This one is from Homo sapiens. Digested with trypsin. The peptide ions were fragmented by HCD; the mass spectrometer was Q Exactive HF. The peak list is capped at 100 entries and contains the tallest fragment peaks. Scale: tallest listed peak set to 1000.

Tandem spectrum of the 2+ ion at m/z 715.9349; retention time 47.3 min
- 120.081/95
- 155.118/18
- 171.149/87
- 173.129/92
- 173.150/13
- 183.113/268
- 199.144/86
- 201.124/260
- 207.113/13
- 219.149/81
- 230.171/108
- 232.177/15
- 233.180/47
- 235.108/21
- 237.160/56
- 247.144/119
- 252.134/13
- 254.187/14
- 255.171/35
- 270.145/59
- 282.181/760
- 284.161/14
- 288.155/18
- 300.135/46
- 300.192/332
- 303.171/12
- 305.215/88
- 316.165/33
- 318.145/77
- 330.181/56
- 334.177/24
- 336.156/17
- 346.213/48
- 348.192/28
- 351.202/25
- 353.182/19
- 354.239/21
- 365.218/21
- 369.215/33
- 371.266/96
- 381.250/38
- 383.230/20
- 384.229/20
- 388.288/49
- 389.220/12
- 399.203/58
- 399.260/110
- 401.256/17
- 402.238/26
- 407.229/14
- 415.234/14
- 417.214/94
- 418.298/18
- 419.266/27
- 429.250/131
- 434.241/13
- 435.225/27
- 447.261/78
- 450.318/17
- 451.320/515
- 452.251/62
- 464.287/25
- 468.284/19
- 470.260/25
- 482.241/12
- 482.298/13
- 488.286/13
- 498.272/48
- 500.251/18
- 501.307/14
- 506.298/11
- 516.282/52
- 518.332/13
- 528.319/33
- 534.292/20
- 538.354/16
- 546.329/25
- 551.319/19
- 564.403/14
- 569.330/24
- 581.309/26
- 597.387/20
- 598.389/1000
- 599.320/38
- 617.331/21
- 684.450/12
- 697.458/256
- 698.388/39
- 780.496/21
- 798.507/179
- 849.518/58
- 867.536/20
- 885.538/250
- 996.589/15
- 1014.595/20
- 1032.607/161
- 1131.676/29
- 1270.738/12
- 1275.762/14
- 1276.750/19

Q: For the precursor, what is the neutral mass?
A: With 1.00728 as the proton mass, (m/z − 1.00728) × 2 = 1429.855 Da.

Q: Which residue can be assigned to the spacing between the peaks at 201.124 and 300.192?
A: That is a gap of 99.068, so it matches valine (V) (residue mass 99.068).

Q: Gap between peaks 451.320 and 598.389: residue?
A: Between the peaks lies a gap of 147.069, matching phenylalanine (F), for which the residue mass is 147.068.

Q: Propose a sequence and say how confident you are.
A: VTVVFSTVFK(+304.21), high, 99%

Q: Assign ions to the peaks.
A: 120.081: F immonium | 171.149: int. VV-CO | 173.129: a2 | 183.113: b2-H2O | 199.144: int. VV | 201.124: b2 | 207.113: int. FS-CO | 219.149: int. VF-CO | 235.108: int. FS | 247.144: int. VF | 270.145: int. STV-H2O | 282.181: b3-H2O | 288.155: int. STV | 300.192: b3 | 305.215: whole tag | 316.165: int. VFS-H2O | 318.145: int. FST-H2O | 330.181: int. TVF-H2O | 334.177: int. VFS | 336.156: int. FST | 346.213: int. VVF | 348.192: int. TVF | 371.266: a4 | 381.250: b4-H2O | 399.260: b4 | 435.225: int. VFST | 447.261: int. TVVF | 451.320: y1 | 518.332: a5 | 528.319: b5-H2O | 546.329: b5 | 598.389: y2 | 697.458: y3 | 780.496: y4-H2O | 798.507: y4 | 867.536: y5-H2O | 885.538: y5 | 1014.595: y6-H2O | 1032.607: y6 | 1131.676: y7